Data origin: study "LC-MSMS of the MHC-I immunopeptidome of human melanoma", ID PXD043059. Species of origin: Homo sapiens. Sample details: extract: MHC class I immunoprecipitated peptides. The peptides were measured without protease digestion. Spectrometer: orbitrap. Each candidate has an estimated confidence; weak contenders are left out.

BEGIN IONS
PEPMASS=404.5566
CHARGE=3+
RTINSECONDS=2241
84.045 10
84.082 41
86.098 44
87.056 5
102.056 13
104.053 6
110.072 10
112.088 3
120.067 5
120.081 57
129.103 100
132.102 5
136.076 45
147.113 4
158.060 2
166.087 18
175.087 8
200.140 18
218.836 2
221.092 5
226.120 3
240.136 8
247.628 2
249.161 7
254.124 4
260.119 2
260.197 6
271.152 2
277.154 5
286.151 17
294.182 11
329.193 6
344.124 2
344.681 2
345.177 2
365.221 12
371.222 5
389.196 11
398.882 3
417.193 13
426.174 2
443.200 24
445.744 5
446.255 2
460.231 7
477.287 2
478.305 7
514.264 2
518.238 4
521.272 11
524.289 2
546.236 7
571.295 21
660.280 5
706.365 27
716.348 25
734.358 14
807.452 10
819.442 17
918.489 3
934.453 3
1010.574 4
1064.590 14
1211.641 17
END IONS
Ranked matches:
#1 NRGDKYIAKF 99%
Formula: C55H86N16O15; Theoretical neutral mass: 1210.6459 Da; Precursor error: +1.7 ppm; Matched intensity: 54%; Source protein: Kinesin-1 heavy chain (KIF5B, P33176); Species: Homo sapiens; Neutral mass: 1210.648 Da
Interpreted peaks: 166.087 is y1 +F, 294.182 is y2 +K, 365.221 is y3 +A, 478.305 is y4 +I, 271.152 is b2 +NR, 443.200 is b4 +GD, 571.295 is b5 +K, 286.151 is b5^2, 734.358 is b6 +Y, 918.489 is b8 +IA, 277.154 is y2-NH3, 254.124 is b2-NH3, 426.174 is b4-NH3, 716.348 is b6-H2O, 87.056 is a1, 706.365 is a6, 398.882 is prec-NH3^3, 200.140 is int. AK, 84.082 is imm(K-NH3), 86.098 is imm(L/I), 112.088 is imm(R-NH3), 120.081 is imm(F), 136.076 is imm(Y)